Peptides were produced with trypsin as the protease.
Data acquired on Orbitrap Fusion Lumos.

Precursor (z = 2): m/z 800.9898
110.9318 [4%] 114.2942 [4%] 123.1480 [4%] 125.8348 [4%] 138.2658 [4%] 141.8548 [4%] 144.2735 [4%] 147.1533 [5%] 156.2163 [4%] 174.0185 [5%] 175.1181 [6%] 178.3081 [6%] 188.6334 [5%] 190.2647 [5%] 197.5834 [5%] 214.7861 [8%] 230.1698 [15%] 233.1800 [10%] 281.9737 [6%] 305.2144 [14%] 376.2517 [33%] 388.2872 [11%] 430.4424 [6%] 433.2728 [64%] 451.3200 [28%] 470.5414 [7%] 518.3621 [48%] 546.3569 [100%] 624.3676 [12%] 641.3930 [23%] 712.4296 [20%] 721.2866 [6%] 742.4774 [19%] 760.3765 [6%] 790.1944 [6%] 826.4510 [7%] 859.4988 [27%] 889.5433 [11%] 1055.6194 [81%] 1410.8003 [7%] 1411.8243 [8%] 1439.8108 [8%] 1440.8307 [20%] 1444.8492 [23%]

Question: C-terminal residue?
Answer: K, that is, lysine.

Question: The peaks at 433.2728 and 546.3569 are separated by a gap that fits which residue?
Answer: gap=113.0841; residue=leucine or isoleucine (L/I); residue mass=113.0841

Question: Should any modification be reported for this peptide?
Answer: Yes, report a TMTpro tag on the N-terminus, oxidation to kynurenine on W8 and a TMTpro tag on K9.

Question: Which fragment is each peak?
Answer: y1 +K(tmtpro) = 451.32 | y2 +W(kyn) = 641.39 | y3 +A = 712.43 | y4 +F = 859.50 | y6 +PV = 1055.62 | b1 +(tmtpro)-A = 376.25 | b2 +G = 433.27 | b3 +I = 546.36 | b5 +PV = 742.48 | b6 +F = 889.54 | y2-NH3 = 624.37 | a3 = 518.36 | intact tag = 305.21

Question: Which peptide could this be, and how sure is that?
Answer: (tmtpro)-AGIPVFAW(kyn)K(tmtpro)
Estimated confidence: very likely, 90%

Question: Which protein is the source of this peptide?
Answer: Adenosylhomocysteinase (Ahcy, P50247), residues 95 to 103 (shared; other genes: 2).